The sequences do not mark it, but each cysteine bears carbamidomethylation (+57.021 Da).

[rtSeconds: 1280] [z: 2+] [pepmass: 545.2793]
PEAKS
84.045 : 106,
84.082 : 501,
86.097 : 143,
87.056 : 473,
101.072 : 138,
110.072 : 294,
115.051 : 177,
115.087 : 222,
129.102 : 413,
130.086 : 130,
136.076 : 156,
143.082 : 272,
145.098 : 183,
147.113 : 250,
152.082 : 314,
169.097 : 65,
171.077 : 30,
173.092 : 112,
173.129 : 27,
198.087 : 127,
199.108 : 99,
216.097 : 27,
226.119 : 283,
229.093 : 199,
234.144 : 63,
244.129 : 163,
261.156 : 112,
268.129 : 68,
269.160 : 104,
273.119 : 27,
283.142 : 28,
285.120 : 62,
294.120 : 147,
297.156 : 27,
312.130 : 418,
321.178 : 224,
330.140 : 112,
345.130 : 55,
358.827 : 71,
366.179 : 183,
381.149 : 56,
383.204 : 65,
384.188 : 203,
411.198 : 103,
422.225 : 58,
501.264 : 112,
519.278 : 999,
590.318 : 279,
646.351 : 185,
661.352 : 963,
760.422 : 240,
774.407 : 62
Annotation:
K-NH3 immonium	84.082
a2+	87.056
b2+	115.051
int(AA-CO)	115.087
y1-H2O+	129.102
y1-NH3+	130.086
int(AA)	143.082
y1+	147.113
int(AP)	169.097
int(NT-H2O)	198.087
int(PT)	199.108
int(NT)	216.097
b3+	229.093
y2+	234.144
int(GNT)	273.119
b4-H2O+	312.130
y3+	321.178
b4+	330.140
b5-H2O+	411.198
y4+	422.225
y5-H2O+	501.264
y5+	519.278
y6+	590.318
y7+	661.352
y8+	760.422
Peptide call: GGNTVAAPTSSK
Probability correct: 99%
Other possibilities: none
Molecular formula: C44H76N14O18
Share of listed intensity explained: 66%
Bonds covered: 10 of 11
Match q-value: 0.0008

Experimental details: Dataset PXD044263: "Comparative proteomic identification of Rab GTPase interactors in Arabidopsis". organism=Arabidopsis thaliana. Experimental condition: strain: Col-0; material: roots; treatment: naphthyl acetic acid; dose: 5 µM; time: 3 days after treatment (17 days growth); medium: 0.3x Murashige and Skoog, 1% sucrose, liquid; extract: anti-GFP co-immunoprecipitation of crosslinked microsomes. The proteins had been digested by trypsin. The instrument in this experiment was Q Exactive.